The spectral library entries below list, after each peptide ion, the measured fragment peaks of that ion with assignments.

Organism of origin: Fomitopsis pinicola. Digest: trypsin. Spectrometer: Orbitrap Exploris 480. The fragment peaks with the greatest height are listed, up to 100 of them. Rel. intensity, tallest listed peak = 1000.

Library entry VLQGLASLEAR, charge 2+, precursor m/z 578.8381
• ion at 120.082, 78
• ion at 124.142, 70
• ion at 129.103, 234
• ion at 130.086, 215
• ion at 136.075, 107
• ion at 147.113, 234
• ion at 149.045, 323
• ion at 157.967, 88
• ion at 159.077, 250
• ion at 167.056, 247
• ion at 175.119, 134 y1
• ion at 185.165, 400 a2
• ion at 213.161, 227 b2
• ion at 221.085, 150
• ion at 222.083, 93
• ion at 226.529, 285
• ion at 226.561, 1000
• ion at 239.096, 326
• ion at 242.150, 169 int(GLA)
• ion at 246.156, 223 y2
• ion at 265.088, 79
• ion at 282.142, 93
• ion at 285.012, 255
• ion at 286.011, 182
• ion at 299.062, 293
• ion at 299.172, 98 int(LQG)
• ion at 300.062, 152
• ion at 344.978, 84
• ion at 355.070, 452
• ion at 355.676, 122
• ion at 356.070, 740
• ion at 357.068, 365
• ion at 398.227, 107
• ion at 400.987, 152
• ion at 418.992, 106
• ion at 419.993, 153
• ion at 421.213, 95
• ion at 463.758, 250 y9-H2O++
• ion at 475.000, 112
• ion at 485.267, 347
• ion at 520.789, 210 y10-NH3++
• ion at 575.311, 370 y5
• ion at 646.351, 457 y6
• ion at 759.437, 129 y7
• ion at 772.376, 279
• ion at 816.458, 935 y8
• ion at 823.418, 79
• ion at 872.473, 169
• ion at 927.493, 212 y9-NH3
• ion at 944.514, 502 y9
• ion at 969.523, 114
How sure: 99%

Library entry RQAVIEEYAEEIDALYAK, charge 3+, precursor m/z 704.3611
• ion at 120.081, 94
• ion at 130.086, 91 y1-NH3
• ion at 136.076, 1000 Y immonium
• ion at 147.114, 88 y1
• ion at 157.133, 91
• ion at 173.093, 114 int(AE-CO)
• ion at 174.474, 81
• ion at 175.118, 174
• ion at 186.087, 78
• ion at 201.087, 92 int(AE)
• ion at 207.116, 112
• ion at 218.150, 137 y2
• ion at 226.535, 610
• ion at 226.567, 530
• ion at 243.135, 98 int(IE)
• ion at 255.187, 70
• ion at 259.094, 127 int(EE)
• ion at 269.723, 80
• ion at 269.758, 86
• ion at 300.156, 113 int(IDA)
• ion at 330.134, 76
• ion at 381.213, 115 y3
• ion at 432.344, 85
• ion at 455.274, 151 b4
• ion at 540.364, 86 a5
• ion at 558.240, 89
• ion at 565.330, 155 y5
• ion at 568.358, 155 b5
• ion at 633.673, 77
• ion at 680.361, 229 y6
• ion at 697.403, 231 b6
• ion at 793.447, 168 y7
• ion at 794.434, 85
• ion at 798.439, 100
• ion at 826.438, 865 b7
• ion at 828.460, 87
• ion at 922.497, 110 y8
• ion at 923.466, 78
• ion at 961.512, 99 a8
• ion at 989.508, 245 b8
• ion at 990.495, 135
• ion at 1032.539, 94
• ion at 1051.512, 115 y9
• ion at 1060.539, 158 b9
How sure: 99%